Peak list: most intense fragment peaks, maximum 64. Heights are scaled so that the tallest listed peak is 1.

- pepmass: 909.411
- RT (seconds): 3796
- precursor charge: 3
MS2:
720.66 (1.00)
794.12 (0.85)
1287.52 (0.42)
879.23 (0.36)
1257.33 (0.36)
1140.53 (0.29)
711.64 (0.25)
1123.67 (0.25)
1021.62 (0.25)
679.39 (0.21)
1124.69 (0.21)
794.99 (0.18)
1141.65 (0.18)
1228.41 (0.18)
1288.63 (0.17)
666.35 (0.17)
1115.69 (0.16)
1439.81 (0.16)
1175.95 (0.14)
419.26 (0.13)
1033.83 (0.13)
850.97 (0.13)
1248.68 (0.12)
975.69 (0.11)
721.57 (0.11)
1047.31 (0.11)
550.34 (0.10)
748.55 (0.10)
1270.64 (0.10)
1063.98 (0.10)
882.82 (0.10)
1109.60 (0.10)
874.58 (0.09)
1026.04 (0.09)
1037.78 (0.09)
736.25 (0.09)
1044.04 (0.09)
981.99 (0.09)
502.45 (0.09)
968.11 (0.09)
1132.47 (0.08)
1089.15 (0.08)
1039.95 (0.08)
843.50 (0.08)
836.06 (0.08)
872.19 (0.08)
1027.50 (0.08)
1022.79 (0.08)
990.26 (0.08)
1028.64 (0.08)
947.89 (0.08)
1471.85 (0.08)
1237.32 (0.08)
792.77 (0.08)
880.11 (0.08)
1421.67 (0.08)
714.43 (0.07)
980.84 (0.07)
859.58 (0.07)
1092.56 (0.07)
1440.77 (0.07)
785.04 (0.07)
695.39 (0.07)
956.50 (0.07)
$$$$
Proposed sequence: (cam)-GVYSSDVFDIFPGTYQTLEMFPR
Match probability: 65%
Close rivals: anything else (35%)
Peak annotations: 419.26 y3, 550.34 y4, 666.35 b6, 679.39 y5, 720.66 y12++, 785.04 y13-H2O++, 794.12 y13++, 968.11 b17++, 1021.62 y8, 1022.79 y8 isotope, 1027.50 b9, 1132.47 y19++, 1140.53 b10, 1141.65 b10 isotope, 1175.95 y20++, 1228.41 b21++, 1257.33 y21++, 1287.52 b11, 1288.63 b11 isotope, 1421.67 y12-H2O, 1439.81 y12, 1440.77 y12 isotope

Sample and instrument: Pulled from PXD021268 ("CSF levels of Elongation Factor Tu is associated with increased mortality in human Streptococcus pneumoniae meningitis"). Organism: Homo sapiens. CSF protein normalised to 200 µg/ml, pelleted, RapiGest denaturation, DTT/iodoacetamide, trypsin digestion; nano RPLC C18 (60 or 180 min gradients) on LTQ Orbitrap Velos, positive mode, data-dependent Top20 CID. Sample conditions: material: cerebrospinal fluid; clinical group: pneumococcal meningitis; time: hospital admission, before antibiotics. Proteolytic enzyme: trypsin. Fragmentation by CID. Low-resolution MS/MS; allow 0.5 m/z on fragment masses.